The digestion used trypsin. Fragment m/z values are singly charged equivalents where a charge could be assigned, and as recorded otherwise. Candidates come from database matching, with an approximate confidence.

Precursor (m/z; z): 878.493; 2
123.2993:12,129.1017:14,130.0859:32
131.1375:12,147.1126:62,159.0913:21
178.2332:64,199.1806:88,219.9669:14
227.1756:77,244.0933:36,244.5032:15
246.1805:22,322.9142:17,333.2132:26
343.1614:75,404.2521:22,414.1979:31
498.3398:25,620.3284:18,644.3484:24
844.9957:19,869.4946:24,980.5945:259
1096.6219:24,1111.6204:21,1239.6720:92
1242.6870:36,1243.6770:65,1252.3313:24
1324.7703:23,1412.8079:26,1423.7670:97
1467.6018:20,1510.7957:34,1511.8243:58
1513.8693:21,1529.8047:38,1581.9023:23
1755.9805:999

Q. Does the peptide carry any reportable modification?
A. No, none to report.

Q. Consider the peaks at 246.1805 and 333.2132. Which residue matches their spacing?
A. With a residue mass of 87.0320, serine (S) matches the gap of 87.0327.

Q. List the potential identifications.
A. LILEEERDLQLASVK
Certainty: 99%

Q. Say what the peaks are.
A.
129.1017,y1-18
130.0859,y1-17
147.1126,y1
199.1806,a2
227.1756,b2
246.1805,y2
333.2132,y3
404.2521,y4
620.3284,b10^2
644.3484,y11^2
869.4946,precursor-18^2
1111.6204,b9
1239.6720,b10
1423.7670,b12
1510.7957,b13
1511.8243,y13-18
1529.8047,y13
1755.9805,precursor